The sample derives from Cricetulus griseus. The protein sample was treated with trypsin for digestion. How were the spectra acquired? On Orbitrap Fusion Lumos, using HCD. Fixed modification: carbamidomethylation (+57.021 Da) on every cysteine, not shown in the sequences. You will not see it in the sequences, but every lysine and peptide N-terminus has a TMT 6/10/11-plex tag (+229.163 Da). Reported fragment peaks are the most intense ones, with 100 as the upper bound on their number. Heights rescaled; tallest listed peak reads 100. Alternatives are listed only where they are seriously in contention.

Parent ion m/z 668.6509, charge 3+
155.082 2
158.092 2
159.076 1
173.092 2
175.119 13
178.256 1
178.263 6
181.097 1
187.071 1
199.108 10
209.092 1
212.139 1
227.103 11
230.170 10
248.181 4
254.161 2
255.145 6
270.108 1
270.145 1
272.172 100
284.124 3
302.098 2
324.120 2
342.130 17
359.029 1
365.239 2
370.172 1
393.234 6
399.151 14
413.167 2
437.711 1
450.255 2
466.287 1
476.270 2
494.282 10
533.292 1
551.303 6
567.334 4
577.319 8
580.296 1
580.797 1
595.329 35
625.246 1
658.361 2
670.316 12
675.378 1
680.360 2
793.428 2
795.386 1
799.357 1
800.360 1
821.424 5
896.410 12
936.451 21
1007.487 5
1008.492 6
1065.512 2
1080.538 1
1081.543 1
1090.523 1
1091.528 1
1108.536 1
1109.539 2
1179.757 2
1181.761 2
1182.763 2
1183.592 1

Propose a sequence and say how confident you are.
YTTPEDATPEPGEDPR [99%]

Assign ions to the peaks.
mz,ion
155.082,PG internal
158.092,y(1)-NH3
159.076,DA-CO internal
173.092,AT internal
175.119,y(1)
181.097,TP-H2O internal
187.071,DA internal
199.108,TP internal
209.092,PE-H2O internal
227.103,PE internal
230.170,tag ion
254.161,y(2)-H2O
255.145,y(2)-NH3
270.145,ATP internal
272.172,y(2)
284.124,EPG internal
302.098,GED internal
324.120,PED-H2O internal
342.130,PED internal
365.239,a(1)
370.172,y(3)-NH3
393.234,b(1)
399.151,PGED internal
413.167,PEDA internal
466.287,a(2)
476.270,b(2)-H2O
494.282,b(2)
567.334,a(3)
577.319,b(3)-H2O
595.329,b(3)
625.246,PEPGED internal
670.316,y(6)
793.428,a(5)
799.357,y(7)
821.424,b(5)
896.410,y(8)
936.451,b(6)
1007.487,b(7)
1008.492,b(7) 13C
1080.538,a(8)
1090.523,b(8)-H2O
1108.536,b(8)
1109.539,b(8) 13C

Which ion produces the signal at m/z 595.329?
Peak m/z 595.329 -> b(3): the first 3 residues (YTT), charge 1+.

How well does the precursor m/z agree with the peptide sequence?
By calculation the m/z is 668.6514, which means an error of -0.7 ppm.

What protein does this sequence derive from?
Guanine nucleotide-binding protein G(s) subunit alpha (GNAS, Q8R4A8), residues 318 to 333; it is shared, with other genes numbering 1.